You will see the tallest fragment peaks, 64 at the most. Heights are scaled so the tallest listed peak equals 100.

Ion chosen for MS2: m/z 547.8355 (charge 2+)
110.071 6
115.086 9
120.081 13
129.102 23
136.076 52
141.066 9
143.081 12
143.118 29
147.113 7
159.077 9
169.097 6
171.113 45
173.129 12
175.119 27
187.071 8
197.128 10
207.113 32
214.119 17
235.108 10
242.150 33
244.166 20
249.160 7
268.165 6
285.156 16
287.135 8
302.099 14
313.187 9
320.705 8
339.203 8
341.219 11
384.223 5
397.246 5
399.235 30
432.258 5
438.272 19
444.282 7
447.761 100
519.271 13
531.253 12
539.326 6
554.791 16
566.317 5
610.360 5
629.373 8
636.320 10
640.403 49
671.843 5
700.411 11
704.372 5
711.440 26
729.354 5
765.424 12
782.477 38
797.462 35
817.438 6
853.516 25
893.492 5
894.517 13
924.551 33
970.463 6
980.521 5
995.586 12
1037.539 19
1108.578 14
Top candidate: VAAAAAPVSLPK
How sure: 99%
Chemical formula: C50H87N13O14
Matched intensity: 40%
Measured neutral mass: 1093.656 Da
Residues whose order the peaks leave open: P7-V8, S9-L10
Peak assignments:
m/z 129.102: y1-H2O
m/z 143.118: a2
m/z 147.113: y1
m/z 171.113: b2
m/z 214.119: AAA internal
m/z 242.150: b3
m/z 244.166: y2
m/z 268.165: APV internal
m/z 285.156: AAAA internal
m/z 313.187: b4
m/z 320.705: y6++
m/z 339.203: AAPV internal
m/z 384.223: b5
m/z 397.246: PVSL internal
m/z 444.282: y4
m/z 640.403: y6
m/z 711.440: y7
m/z 782.477: y8
m/z 853.516: y9
m/z 924.551: y10
m/z 995.586: y11

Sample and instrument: Sample origin: Akkermansia muciniphila ATCC BAA-835. Recorded for this sample: strain: MucT (ATCC BAA-835); material: cells; medium: basal medium; treatment: vehicle control; time: 12 h. Proteolysis was carried out with trypsin. Mass spectrometer Orbitrap Exploris 480, fragmentation HCD.